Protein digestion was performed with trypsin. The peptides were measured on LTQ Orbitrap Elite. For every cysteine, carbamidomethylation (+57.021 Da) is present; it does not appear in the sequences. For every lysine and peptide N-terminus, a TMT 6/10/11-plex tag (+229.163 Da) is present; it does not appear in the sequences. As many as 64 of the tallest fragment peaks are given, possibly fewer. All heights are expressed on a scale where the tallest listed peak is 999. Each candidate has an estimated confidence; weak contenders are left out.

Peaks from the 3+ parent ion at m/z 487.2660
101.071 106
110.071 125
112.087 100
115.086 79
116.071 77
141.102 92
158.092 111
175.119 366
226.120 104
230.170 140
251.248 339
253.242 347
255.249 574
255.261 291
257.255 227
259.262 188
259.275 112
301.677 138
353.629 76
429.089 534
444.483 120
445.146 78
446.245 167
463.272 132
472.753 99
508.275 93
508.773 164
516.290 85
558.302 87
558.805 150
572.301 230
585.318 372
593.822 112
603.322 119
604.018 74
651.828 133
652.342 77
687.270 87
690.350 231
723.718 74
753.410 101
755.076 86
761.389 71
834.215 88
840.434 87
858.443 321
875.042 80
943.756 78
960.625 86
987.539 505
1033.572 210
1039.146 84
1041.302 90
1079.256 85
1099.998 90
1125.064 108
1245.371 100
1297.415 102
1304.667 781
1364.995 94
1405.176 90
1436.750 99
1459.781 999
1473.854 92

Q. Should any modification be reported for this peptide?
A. No modifications to list.

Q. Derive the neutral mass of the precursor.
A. 1458.776 Da, where the mass equals 3 times (m/z − 1.00728).

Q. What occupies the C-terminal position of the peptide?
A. Arginine (R).

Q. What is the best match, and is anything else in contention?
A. SERPASSAQAAR
Estimated confidence: high, 99%

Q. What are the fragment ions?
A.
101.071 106 immonium Q
110.071 125 unassigned
112.087 100 immonium R-NH3
115.086 79 unassigned
116.071 77 unassigned
141.102 92 unassigned
158.092 111 y1-NH3
175.119 366 y1
226.120 104 unassigned
230.170 140 intact tag
251.248 339 unassigned
253.242 347 unassigned
255.249 574 unassigned
255.261 291 unassigned
257.255 227 unassigned
259.262 188 unassigned
259.275 112 unassigned
301.677 138 b3++
353.629 76 unassigned
429.089 534 unassigned
444.483 120 unassigned
445.146 78 unassigned
446.245 167 b2
463.272 132 unassigned
472.753 99 b7++
508.275 93 b8++
508.773 164 unassigned
516.290 85 y5
558.302 87 unassigned
558.805 150 unassigned
572.301 230 b9++
585.318 372 b3-NH3
593.822 112 unassigned
603.322 119 y6
604.018 74 unassigned
651.828 133 unassigned
652.342 77 unassigned
687.270 87 unassigned
690.350 231 y7
723.718 74 unassigned
753.410 101 b5-NH3
755.076 86 unassigned
761.389 71 y8
834.215 88 unassigned
840.434 87 b6-NH3
858.443 321 y9
875.042 80 unassigned
943.756 78 unassigned
960.625 86 unassigned
987.539 505 unassigned
1033.572 210 unassigned
1039.146 84 unassigned
1041.302 90 unassigned
1079.256 85 unassigned
1099.998 90 unassigned
1125.064 108 unassigned
1245.371 100 unassigned
1297.415 102 unassigned
1304.667 781 unassigned
1364.995 94 unassigned
1405.176 90 unassigned
1436.750 99 unassigned
1459.781 999 prec
1473.854 92 unassigned

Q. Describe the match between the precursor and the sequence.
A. Calculation gives m/z 487.2653, hence an error of +1.4 ppm.

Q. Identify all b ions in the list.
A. b2, b3, b7, b8 and b9.

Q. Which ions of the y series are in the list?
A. y1, y5, y6, y7, y8 and y9.

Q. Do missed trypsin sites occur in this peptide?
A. No missed cleavages.